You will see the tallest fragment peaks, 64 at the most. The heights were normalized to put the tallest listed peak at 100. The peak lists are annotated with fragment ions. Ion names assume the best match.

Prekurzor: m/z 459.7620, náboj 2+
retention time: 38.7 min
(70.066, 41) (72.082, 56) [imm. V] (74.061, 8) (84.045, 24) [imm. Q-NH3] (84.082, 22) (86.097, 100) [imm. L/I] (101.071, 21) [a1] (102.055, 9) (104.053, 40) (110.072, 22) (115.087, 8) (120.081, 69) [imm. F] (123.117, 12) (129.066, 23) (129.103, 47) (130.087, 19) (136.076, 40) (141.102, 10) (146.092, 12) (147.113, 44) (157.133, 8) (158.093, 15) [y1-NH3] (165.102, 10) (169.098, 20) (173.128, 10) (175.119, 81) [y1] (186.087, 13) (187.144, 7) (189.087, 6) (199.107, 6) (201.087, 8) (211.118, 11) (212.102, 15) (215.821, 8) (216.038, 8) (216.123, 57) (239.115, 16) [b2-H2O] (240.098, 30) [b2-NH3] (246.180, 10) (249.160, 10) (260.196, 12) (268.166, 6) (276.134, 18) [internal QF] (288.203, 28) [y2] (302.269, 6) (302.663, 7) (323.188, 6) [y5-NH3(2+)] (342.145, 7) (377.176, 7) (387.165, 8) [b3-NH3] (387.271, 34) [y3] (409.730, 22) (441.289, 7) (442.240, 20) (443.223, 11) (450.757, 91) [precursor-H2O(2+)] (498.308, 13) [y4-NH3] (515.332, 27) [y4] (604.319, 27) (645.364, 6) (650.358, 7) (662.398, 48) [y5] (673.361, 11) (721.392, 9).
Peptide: QQFQVIR
Assignment confidence: 0.99
Close rivals: none found
Mods: none | Chemical formula: C41H67N13O11 | Monoisotopic mass: 917.5083 Da | Precursor error: +1.2 ppm | Intensity explained: 48% | Backbone bonds with an ion: 5 of 6 | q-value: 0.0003 | Protein: Uncharacterized protein (Esi_0198_0026, D8LHQ3) | Residues: 169-175 | Taxon: Ectocarpus siliculosus

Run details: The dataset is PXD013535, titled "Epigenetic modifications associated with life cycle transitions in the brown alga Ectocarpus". Origin (species): Ectocarpus siliculosus. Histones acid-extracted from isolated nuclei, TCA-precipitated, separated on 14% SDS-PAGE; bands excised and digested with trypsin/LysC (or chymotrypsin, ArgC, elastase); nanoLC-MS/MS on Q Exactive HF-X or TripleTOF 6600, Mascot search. The sample: strain: Ec32; material: histones from isolated nuclei; extract: acid-extracted histones, SDS-PAGE gel band, protease digest. enzyme=trypsin. MS instrument: Q Exactive HF-X | fragmentation: HCD.